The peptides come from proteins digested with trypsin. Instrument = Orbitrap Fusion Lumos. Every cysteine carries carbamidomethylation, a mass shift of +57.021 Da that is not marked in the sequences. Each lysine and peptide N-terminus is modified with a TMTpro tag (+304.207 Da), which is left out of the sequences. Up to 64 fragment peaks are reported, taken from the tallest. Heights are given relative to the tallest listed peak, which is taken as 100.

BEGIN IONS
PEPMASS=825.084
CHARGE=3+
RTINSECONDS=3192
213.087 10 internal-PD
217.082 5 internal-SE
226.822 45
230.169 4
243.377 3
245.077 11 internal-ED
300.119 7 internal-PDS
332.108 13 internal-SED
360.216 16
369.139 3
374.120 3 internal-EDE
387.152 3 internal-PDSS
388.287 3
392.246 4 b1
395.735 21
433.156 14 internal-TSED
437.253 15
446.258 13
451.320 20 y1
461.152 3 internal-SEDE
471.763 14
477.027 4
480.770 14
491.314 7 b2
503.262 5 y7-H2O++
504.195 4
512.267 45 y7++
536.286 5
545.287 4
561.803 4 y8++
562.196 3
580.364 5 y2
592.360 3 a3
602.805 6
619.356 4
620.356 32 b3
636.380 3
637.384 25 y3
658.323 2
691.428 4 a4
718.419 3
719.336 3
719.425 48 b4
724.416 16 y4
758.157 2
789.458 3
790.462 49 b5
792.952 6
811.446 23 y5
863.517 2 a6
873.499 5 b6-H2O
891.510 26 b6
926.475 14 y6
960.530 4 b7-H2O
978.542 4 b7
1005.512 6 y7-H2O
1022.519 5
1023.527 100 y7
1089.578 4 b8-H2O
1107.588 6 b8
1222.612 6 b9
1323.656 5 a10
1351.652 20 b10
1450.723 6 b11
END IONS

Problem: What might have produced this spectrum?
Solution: SVEVATSEDEVPDSSGEK (confident)

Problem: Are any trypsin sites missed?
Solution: It has none.

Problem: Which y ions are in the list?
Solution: y1, y2, y3, y4, y5, y6, y7 and y8.

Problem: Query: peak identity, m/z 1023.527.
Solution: Peak m/z 1023.527 -> y7: the last 7 residues (PDSSGEK), charge 1+.

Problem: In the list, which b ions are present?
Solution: b1, b2, b3, b4, b5, b6, b7, b8, b9, b10 and b11.